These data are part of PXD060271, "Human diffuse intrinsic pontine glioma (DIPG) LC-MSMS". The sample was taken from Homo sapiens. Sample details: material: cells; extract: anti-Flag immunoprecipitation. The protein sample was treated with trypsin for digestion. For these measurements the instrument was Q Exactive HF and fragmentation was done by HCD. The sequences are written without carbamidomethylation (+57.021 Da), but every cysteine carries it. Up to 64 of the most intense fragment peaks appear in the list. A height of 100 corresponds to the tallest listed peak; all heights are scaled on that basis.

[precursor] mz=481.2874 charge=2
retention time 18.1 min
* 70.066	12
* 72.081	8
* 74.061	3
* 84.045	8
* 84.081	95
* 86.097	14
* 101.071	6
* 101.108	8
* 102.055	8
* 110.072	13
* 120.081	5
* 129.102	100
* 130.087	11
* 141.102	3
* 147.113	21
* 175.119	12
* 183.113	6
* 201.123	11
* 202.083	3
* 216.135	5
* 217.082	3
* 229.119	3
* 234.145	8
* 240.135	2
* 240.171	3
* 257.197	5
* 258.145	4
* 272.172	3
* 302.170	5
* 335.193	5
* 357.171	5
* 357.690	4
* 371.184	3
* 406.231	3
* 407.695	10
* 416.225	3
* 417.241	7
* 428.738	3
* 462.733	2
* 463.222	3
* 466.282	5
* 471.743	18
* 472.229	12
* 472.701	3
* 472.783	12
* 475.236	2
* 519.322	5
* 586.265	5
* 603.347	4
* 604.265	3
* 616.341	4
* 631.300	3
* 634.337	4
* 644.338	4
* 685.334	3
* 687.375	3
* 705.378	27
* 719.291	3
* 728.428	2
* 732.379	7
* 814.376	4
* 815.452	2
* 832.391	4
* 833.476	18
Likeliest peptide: KKADIATSK
Posterior probability: 99%
Alternatives: none in contention
Formula: C41H76N12O14
Precursor mass error: -0.2 ppm
Bond coverage: 7 of 8
From protein: Wings apart-like protein homolog (WAPL, Q7Z5K2)
Position in protein: 400-408
Protein's organism: Homo sapiens
Measured neutral mass: 960.560 Da
Stretches of unproven order: D4-I5
Ion assignments: 74.061: imm T, 84.081: imm K-NH3, 86.097: imm L/I, 101.108: a1, 129.102: y1-H2O, 130.087: y1-NH3, 147.113: y1, 216.135: y2-H2O, 234.145: y2, 240.171: b2-NH3, 257.197: b2, 335.193: y3, 406.231: y4, 417.241: y8++, 634.337: y6, 687.375: y7-H2O, 705.378: y7, 728.428: b7, 833.476: y8